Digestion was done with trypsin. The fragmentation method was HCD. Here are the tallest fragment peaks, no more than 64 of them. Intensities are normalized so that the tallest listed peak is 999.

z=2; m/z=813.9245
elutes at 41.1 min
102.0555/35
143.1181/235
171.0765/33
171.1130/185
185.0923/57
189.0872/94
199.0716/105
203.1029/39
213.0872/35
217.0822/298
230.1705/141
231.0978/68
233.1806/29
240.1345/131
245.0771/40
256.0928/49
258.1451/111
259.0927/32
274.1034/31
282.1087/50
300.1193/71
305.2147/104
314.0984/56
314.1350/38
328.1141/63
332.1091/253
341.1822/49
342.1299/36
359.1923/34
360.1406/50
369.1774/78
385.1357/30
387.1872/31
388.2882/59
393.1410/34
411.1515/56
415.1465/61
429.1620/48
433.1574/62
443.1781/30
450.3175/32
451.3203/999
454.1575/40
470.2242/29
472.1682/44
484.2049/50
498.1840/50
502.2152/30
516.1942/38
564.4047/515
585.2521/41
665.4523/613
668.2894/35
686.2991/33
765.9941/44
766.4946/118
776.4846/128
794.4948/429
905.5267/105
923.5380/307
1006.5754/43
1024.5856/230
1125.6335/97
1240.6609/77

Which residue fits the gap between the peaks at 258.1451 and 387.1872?
The gap amounts to 129.0421; the matching residue is glutamate (E) at residue mass 129.0426.

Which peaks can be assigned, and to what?
451.3203 is y1 +K[TMTpro]; 564.4047 is y2 +L; 665.4523 is y3 +T; 794.4948 is y4 +E; 923.5380 is y5 +E; 1024.5856 is y6 +T; 1125.6335 is y7 +T; 1240.6609 is y8 +D; 171.1130 is b2 +GL; 258.1451 is b3 +S; 387.1872 is b4 +E; 502.2152 is b5 +D; 776.4846 is y4-H2O; 905.5267 is y5-H2O; 1006.5754 is y6-H2O; 240.1345 is b3-H2O; 369.1774 is b4-H2O; 484.2049 is b5-H2O; 585.2521 is b6-H2O; 686.2991 is b7-H2O; 143.1181 is a2; 359.1923 is a4; 185.0923 is int(TT-H2O); 189.0872 is int(SE-CO); 199.0716 is int(SE-H2O); 203.1029 is int(TT); 213.0872 is int(TE-H2O); 217.0822 is int(SE); 231.0978 is int(TE); 245.0771 is int(ED); 259.0927 is int(EE); 314.0984 is int(SED-H2O); 332.1091 is int(SED); 342.1299 is int(TEE-H2O); 360.1406 is int(TEE); 433.1574 is int(SEDT); 102.0555 is imm E; 305.2147 is whole tag

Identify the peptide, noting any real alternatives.
GLSEDTTEETLK[TMTpro], 99%

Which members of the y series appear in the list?
y1, y2, y3, y4, y5, y6, y7 and y8.

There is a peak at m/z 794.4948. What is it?
The peak at m/z 794.4948 comes from y4, that is, the last 4 residues (ETLK), charge 1+.